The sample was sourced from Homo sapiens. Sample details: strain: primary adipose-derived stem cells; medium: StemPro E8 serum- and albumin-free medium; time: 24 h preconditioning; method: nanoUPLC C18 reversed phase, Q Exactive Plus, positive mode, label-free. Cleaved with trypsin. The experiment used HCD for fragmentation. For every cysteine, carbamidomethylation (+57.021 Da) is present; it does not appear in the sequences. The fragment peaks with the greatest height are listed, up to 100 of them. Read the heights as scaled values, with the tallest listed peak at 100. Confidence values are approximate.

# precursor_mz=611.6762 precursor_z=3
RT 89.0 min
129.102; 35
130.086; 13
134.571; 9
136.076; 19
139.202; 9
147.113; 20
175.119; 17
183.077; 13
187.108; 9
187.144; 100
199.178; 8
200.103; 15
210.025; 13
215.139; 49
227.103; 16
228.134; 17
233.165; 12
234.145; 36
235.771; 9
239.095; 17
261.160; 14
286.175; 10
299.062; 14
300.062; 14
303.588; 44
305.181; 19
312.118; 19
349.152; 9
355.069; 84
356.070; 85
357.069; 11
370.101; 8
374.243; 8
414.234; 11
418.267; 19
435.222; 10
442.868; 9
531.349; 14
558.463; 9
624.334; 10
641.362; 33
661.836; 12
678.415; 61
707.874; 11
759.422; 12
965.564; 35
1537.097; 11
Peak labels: 129.102 y1-18; 130.086 y1-17; 147.113 y1; 187.144 a2; 200.103 AQ internal; 215.139 b2; 227.103 PE internal; 228.134 LN internal; 233.165 LF-28 internal; 234.145 y2; 261.160 LF internal; 286.175 b3; 305.181 y3; 374.243 LFI internal; 414.234 b4; 418.267 y4; 435.222 SSLF internal; 531.349 y5; 624.334 b6-17; 641.362 b6; 678.415 y6; 965.564 y9
Putative peptide: TLAQLNPESSLFIIASK picked at isotope +1
Chance of being right: 90%
Backbone bonds with an ion: 11 of 16
Order not shown by the fragments: T1-L2, L5-N6, P7-E8, S9-L11